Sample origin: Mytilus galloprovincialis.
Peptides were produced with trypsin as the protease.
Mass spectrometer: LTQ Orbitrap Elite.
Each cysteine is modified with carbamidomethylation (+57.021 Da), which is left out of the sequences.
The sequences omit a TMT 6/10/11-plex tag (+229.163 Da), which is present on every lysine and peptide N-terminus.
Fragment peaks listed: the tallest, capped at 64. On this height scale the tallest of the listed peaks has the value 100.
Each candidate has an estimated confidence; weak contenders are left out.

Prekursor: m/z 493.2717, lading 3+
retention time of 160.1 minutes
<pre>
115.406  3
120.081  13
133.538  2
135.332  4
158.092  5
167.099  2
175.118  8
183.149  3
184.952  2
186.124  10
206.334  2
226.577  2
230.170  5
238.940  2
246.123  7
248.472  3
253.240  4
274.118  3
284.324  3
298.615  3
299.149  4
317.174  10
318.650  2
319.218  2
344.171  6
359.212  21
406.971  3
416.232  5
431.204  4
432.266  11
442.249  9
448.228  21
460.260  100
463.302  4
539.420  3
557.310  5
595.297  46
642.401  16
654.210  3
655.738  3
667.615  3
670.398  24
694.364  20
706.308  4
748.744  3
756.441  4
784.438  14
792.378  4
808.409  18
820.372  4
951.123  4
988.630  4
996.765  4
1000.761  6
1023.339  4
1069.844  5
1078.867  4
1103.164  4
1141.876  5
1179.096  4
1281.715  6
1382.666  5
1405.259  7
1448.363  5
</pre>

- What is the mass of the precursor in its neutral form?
  The value is 1476.793 Da, the product of (m/z − 1.00728) and 3.

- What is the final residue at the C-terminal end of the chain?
  Arginine [R].

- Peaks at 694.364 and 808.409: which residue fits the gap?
  Difference 114.045, in line with asparagine (N) (residue mass 114.043).

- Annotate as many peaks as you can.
  b2 = 460.260, y4 = 595.297, b4 = 670.398, y3 = 448.228, b1 = 359.212, y5 = 694.364, y6 = 808.409, a4 = 642.401, b5 = 784.438, imm. F = 120.081, a2 = 432.266, b2-18 = 442.249, y1 = 175.118, int. SW-28 = 246.123, y2-17 = 344.171, y1-17 = 158.092, tag ion = 230.170, b3 = 557.310, y3-17 = 431.204, a5 = 756.441, int. SW = 274.118

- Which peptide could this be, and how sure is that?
  ETPINVFSWR (firm, 99%)